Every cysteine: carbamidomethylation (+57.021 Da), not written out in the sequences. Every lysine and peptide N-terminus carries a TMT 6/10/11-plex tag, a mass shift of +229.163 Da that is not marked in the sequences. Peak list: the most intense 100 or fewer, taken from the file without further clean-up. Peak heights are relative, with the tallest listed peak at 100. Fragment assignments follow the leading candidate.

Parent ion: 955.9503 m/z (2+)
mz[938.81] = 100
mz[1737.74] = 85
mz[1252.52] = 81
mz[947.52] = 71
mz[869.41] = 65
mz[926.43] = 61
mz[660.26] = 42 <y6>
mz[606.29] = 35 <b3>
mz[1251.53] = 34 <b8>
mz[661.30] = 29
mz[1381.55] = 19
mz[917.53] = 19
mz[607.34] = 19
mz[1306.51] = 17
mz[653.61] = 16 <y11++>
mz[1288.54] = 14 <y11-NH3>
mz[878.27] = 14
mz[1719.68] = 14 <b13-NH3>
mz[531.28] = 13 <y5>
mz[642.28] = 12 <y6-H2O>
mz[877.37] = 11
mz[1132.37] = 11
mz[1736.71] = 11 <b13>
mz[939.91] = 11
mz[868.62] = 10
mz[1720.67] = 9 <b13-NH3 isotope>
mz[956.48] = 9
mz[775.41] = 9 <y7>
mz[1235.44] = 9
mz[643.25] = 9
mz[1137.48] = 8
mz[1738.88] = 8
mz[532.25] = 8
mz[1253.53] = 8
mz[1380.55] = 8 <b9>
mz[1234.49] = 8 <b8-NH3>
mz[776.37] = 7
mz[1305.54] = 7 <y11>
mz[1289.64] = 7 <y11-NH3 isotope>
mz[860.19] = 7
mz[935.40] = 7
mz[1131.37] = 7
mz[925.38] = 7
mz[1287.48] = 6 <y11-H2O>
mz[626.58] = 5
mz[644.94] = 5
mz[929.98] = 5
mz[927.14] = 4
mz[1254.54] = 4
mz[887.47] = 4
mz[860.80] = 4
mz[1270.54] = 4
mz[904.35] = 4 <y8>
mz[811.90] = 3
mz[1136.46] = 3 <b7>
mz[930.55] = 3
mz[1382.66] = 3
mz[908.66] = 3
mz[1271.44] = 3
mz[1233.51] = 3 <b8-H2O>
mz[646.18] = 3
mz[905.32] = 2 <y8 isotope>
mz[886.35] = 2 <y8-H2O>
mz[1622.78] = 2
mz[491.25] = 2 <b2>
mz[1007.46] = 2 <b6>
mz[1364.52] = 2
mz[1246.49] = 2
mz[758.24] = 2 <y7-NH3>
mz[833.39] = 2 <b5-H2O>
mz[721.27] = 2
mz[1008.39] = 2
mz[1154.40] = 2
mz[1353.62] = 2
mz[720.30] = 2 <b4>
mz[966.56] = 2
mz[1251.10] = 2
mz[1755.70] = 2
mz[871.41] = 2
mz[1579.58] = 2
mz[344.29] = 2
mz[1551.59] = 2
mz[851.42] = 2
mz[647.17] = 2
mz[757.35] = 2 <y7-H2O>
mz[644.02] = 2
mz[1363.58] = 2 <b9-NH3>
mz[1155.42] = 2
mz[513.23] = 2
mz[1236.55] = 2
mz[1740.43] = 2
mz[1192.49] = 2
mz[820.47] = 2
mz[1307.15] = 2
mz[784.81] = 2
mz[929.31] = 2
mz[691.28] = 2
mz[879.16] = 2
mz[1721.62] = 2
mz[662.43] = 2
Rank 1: NFDNMREDEGLADR
Conf.: confident, 99%
Monoisotopic mass: 1909.8791 Da
Error: +3.6 ppm
Matched intensity: 25%
Bond coverage: 8 of 13
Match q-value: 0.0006
Source protein: Alkyl hydroperoxide reductase C (ahpC, P0AE10)
Residues: 107-120
Measured neutral mass: 1909.886 Da
Stretches of unproven order: N1-F2, M5-R6, G10-D13

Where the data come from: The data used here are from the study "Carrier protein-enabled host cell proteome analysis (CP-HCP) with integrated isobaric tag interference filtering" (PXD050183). Biological source: Escherichia coli. Sample details: strain: DH5-alpha; material: cell lysate digest; medium: LB broth. The protease used was trypsin. Fragmentation: CID; instrument: Orbitrap Fusion. Fragment m/z values are accurate only to about 0.5.